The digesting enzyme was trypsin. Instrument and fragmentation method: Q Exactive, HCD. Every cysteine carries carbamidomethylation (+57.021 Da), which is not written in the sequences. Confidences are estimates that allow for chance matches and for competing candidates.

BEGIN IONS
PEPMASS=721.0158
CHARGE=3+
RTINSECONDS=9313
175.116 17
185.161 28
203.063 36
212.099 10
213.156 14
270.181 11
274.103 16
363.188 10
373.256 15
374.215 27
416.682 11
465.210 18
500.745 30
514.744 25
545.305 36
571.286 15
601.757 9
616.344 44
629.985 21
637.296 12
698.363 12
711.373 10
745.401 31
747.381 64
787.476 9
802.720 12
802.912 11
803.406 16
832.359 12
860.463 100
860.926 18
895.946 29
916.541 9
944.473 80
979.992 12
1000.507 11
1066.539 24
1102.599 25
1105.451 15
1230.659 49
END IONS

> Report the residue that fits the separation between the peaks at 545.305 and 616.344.
It works out to 71.039, which fits alanine (A) (residue mass 71.037).

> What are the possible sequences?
{"SDAPADDYRNPVLMAGDVVR": 0.99}

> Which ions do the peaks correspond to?
y3 (373.256); y5 (545.305); y6 (616.344); y7 (747.381); y8 (860.463); y13²⁺ (745.401); y14²⁺ (802.912); y16²⁺ (895.946); y17²⁺ (944.473); y17³⁺ (629.985); y18²⁺ (979.992); b3 (274.103); b10 (1105.451); b11²⁺ (601.757)